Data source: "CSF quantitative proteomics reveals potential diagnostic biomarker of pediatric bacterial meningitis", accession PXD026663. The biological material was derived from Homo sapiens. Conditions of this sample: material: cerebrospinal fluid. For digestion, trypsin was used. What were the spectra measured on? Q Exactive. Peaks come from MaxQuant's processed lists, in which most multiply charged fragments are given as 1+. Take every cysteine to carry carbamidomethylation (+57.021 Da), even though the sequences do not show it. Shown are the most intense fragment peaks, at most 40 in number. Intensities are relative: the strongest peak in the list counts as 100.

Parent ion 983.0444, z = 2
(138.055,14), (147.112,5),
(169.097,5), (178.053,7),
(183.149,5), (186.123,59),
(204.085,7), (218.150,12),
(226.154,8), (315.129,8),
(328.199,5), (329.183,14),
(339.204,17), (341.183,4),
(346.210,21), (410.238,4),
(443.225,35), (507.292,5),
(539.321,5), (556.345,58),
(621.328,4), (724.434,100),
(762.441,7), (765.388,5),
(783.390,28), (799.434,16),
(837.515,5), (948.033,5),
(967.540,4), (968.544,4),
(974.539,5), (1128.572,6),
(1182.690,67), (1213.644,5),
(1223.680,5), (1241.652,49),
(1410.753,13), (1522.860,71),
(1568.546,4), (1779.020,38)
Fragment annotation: [(147.112, "y1"), (218.150, "y2"), (346.210, "y3"), (556.345, "y5"), (724.434, "y7"), (837.515, "y8"), (1182.690, "y11"), (1522.860, "y14"), (1779.020, "y17"), (315.129, "b4"), (443.225, "b5"), (783.390, "b8"), (1128.572, "b11"), (1241.652, "b12"), (621.328, "b12++"), (328.199, "y3-H2O"), (329.183, "y3-NH3"), (539.321, "y5-NH3"), (765.388, "b8-H2O"), (974.539, "precursor-NH3++"), (169.097, "internal PA"), (186.123, "internal GK"), (226.154, "internal KP"), (339.204, "internal PIQ"), (341.183, "internal PKD"), (410.238, "internal APIQ"), (507.292, "internal PAPIQ")]
Peptide: AN[Deamidated]AGKPKDPTFIPAPIQAK
Probability correct: 95%
Alternatives: -
Calculated monoisotopic mass: 1964.0731 Da | Precursor error: +0.6 ppm | Intensity explained: 87% | Bonds covered: 10 of 18 | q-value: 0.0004 | Protein: Angiotensinogen (AGT, P01019) | Protein positions: 48-66 | Precursor neutral mass: 1964.074 Da | Residues whose order the peaks leave open: A1-N2, A3-G4, P6-D8, P9-F11, P13-A14, P15-I16